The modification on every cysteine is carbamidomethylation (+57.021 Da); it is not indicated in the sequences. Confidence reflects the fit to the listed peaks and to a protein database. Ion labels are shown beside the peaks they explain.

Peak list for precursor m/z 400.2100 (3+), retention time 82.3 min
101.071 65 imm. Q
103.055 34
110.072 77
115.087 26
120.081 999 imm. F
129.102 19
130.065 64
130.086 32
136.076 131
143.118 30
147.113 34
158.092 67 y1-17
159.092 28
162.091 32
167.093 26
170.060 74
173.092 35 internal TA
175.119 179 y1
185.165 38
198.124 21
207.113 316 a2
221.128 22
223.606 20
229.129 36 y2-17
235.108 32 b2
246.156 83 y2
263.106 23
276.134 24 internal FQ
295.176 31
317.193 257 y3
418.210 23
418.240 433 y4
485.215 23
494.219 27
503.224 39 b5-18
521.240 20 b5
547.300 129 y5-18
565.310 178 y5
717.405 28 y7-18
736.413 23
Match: SFQTGLFTAAR 99%
Calculated monoisotopic mass: 1197.6142 Da | Share of listed intensity explained: 77% | Source protein: Vitamin K-dependent protein S (PROS1, P07225) | Taxon: Homo sapiens | Order not shown by the fragments: S1-F2, Q3-G5

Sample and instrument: The sample under study is from Homo sapiens. Development of a rapid single-run LC-MS workflow (plasma proteome profiling) to quantify hundreds of plasma proteomes, including from finger-prick blood, with 20 min gradients. Runs include reproducibility replicates, repeated sampling of individuals over days and times of day, serum from individuals over time, dilution and contamination tests, and pre-fractionated plasma for a deep reference proteome. The sample: extract: depleted plasma, basic reversed-phase peptide fraction; fraction: 4. The protease used was trypsin. Spectra were acquired by HCD fragmentation.